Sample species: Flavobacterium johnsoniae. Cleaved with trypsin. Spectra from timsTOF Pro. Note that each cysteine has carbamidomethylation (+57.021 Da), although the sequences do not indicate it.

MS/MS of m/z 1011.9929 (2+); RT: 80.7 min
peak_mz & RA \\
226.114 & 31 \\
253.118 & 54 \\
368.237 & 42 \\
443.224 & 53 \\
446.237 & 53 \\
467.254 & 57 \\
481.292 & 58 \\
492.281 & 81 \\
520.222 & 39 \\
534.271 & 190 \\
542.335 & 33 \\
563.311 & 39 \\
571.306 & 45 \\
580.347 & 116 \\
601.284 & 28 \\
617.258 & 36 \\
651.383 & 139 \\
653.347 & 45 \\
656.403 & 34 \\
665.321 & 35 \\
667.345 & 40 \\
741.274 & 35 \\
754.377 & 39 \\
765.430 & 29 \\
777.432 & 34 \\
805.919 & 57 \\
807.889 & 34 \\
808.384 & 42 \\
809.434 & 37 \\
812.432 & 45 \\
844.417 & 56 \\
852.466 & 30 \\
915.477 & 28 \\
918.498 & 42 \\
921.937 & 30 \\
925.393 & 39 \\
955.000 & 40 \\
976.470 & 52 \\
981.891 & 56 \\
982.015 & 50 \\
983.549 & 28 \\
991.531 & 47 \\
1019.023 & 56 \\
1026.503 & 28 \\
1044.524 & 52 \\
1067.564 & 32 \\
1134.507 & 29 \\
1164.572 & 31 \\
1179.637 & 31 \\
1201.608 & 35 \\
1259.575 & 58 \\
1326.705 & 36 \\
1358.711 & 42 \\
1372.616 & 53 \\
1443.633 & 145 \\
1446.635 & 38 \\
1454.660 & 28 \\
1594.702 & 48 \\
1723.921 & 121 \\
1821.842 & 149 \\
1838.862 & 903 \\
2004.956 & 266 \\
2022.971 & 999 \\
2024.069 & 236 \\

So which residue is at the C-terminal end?
Lysine, written K.

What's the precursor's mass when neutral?
M = (m/z − 1.00728) × 2 = 2021.971 Da.

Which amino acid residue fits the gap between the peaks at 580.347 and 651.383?
The step is 71.036; alanine (A) has residue mass 71.037 and matches it.

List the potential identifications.
ALPQAVANSFVEMMQMQK (confident, 99%)

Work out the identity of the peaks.
1838.862 = y16, 534.271 = y4, 1821.842 = y16-NH3, 1443.633 = y12, 651.383 = b7, 580.347 = b6, 1372.616 = y11, 976.470 = y17^2, 563.311 = b6-NH3, 925.393 = y7, 665.321 = y5, 852.466 = b9, 765.430 = b8

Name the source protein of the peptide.
N-succinylornithine carbamoyltransferase (argF', A0A1M5MEM3), residues 187 to 204.

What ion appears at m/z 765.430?
m/z: 765.430 | Ion: b8 | Description: the first 8 residues (ALPQAVAN), charge 1+

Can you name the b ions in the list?
b6, b7, b8 and b9.

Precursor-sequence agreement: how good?
The calculated m/z equals 1011.9941; accordingly, the error equals -1.2 ppm.